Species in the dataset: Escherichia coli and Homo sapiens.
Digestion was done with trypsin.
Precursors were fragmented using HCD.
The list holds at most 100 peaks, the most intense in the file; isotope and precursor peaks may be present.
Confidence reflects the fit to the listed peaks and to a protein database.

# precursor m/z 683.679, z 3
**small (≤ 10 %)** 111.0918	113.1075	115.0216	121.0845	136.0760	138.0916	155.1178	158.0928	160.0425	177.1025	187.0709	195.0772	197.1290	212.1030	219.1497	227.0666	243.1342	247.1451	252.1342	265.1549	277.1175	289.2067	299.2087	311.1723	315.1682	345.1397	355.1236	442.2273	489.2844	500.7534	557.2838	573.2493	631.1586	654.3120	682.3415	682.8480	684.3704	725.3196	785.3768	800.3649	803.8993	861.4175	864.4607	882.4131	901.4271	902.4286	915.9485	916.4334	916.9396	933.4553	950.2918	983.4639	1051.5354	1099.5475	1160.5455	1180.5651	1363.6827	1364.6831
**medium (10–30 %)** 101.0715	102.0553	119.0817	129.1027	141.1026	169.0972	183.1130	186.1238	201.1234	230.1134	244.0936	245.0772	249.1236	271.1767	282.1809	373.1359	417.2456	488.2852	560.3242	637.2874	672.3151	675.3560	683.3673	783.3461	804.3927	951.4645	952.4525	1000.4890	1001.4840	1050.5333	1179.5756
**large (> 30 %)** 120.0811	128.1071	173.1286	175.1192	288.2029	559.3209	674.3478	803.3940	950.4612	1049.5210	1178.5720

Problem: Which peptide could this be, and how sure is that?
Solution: VTQDELK(+57.02)EVFEDAAEIR
Probability: 85%
Close rivals: something unlisted 15%

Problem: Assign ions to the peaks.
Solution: y1 at 175.1192, y2 at 288.2029, y3 at 417.2456, y4 at 488.2852, y5 at 559.3209, y6 at 674.3478, y7 at 803.3940, y8 at 950.4612, y9 at 1049.5210, y10 at 1178.5720, y11 at 1363.6827, b2 at 201.1234, b5 at 573.2493, b8 at 1000.4890, b8(2+) at 500.7534, b9 at 1099.5475, y1-NH3 at 158.0928, y2-NH3 at 271.1767, y7-H2O at 785.3768, y10-H2O at 1160.5455, y15-H2O(2+) at 915.9485, y15-NH3(2+) at 916.4334, b2-H2O at 183.1130, b3-H2O at 311.1723, b8-NH3 at 983.4639, a2 at 173.1286, DA internal at 187.0709, TQ-H2O internal at 212.1030, VF-CO internal at 219.1497, DE-H2O internal at 227.0666, TQ internal at 230.1134, EL internal at 243.1342, QD internal at 244.0936, DE internal at 245.0772, VF internal at 247.1451, FE-CO internal at 249.1236, FE internal at 277.1175, LK(+57.02) internal at 299.2087, K(+57.02)E internal at 315.1682, TQD internal at 345.1397, QDE-H2O internal at 355.1236, QDE internal at 373.1359, imm(Q) at 101.0715, imm(E) at 102.0553, imm(F) at 120.0811, imm(F)+i at 121.0845, y2+i at 289.2067, y4+i at 489.2844, y5+i at 560.3242, y6+i at 675.3560, y7+i at 804.3927, y15-NH3(2+)+i at 916.9396, y8+i at 951.4645, b8+i at 1001.4840, y9+i at 1050.5333, y9+2i at 1051.5354, y10+i at 1179.5756, y11+i at 1364.6831

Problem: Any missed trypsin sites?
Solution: The peptide contains none.

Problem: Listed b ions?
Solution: b2, b5, b8 and b9.